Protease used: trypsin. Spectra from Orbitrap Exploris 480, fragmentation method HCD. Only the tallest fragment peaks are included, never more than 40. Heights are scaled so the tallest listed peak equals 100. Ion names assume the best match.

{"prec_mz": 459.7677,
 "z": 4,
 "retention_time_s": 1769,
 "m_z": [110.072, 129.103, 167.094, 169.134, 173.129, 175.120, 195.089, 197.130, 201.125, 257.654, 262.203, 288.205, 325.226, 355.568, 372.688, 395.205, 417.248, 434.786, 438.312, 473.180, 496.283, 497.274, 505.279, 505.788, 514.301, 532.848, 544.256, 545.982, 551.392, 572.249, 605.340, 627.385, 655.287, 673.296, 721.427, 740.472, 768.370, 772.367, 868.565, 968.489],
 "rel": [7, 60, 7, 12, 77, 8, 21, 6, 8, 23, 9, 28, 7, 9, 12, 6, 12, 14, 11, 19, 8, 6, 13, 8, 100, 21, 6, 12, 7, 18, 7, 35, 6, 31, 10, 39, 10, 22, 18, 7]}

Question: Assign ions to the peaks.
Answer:
y1: 175.120
y2: 288.205
y3: 417.248
y4: 514.301
y4^2: 257.654
y5: 627.385
y6: 740.472
y7: 868.565
y7^2: 434.786
y9^2: 532.848
y9^3: 355.568
y12^2: 721.427
y14^3: 545.982
b2: 201.125
b4: 395.205
b6: 673.296
b7: 772.367
b9: 968.489
b11^2: 605.340
y4-NH3: 497.274
b6-H2O: 655.287
a2: 173.129
GH-CO internal: 167.094
VP-CO internal: 169.134
GH internal: 195.089
VP internal: 197.130
PVK internal: 325.226
PVKL internal: 438.312
GHYD internal: 473.180
PVKLL internal: 551.392
immonium H: 110.072

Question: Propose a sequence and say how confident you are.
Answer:
1. SLGHYDVPVKLLPELR (near certain)